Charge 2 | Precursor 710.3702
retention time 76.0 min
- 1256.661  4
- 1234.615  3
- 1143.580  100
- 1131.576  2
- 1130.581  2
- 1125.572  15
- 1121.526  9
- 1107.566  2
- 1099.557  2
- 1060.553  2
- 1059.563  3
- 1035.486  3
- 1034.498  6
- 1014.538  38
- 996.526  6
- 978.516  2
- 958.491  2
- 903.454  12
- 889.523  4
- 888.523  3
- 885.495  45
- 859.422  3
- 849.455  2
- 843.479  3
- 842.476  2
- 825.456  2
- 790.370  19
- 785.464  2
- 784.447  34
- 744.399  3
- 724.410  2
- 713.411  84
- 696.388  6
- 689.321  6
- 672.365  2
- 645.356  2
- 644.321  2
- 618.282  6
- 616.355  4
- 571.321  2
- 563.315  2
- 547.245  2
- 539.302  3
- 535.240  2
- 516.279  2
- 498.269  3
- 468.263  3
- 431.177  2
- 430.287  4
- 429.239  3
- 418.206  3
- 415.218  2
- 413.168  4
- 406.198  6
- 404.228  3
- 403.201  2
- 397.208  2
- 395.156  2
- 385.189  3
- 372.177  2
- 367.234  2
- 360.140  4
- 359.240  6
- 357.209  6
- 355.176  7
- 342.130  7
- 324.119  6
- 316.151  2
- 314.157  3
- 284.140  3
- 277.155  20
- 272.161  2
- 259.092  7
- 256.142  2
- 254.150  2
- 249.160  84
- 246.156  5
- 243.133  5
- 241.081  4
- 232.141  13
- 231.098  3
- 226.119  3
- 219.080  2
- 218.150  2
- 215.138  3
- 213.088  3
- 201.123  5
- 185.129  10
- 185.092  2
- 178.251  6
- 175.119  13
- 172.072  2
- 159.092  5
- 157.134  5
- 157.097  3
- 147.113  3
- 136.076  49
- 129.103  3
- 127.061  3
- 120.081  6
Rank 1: YIEETAPWALAR [99%]
Molecular formula: C66H98N16O19; Bond coverage: 10 of 11; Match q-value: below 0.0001
Explained peaks:
mz,ion
1143.580,y10
713.411,y6
249.160,a2
136.076,Imm-Y
885.495,y8
1014.538,y9
784.447,y7
277.155,b2
1125.572,y10-H2O
175.119,y1
342.130,int EET-H2O
355.176,int APW
259.092,int EE
689.321,b6-H2O
357.209,y6 2+
406.198,b3
696.388,y6-NH3
618.282,b5-H2O
359.240,y3
996.526,y9-H2O
159.092,Imm-W
243.133,int IE
246.156,y2
616.355,y5
1256.661,y11
360.140,int EET
241.081,int EE-H2O
231.098,int ET
215.138,int IE-CO
284.140,int PW
468.263,int PWAL
213.088,int ET-H2O
539.302,int PWALA
372.177,int IEE
256.142,int PW-CO
535.240,b4
431.177,int EETA
Probably co-isolated: IALSMITAAEADGR, charge 2, m/z 709.86; its peaks: b2 185.129, y2 232.141, y4 418.206, y5 547.245, y8 790.370, y9 903.454, y10 1034.498, y11 1121.526, y12 1234.615

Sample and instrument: The biological material was derived from Moorella thermoacetica ATCC 39073. Experimental condition: strain: ATCC 39073. Digestion protease: trypsin. Fragmentation: HCD; instrument: Orbitrap Fusion Lumos.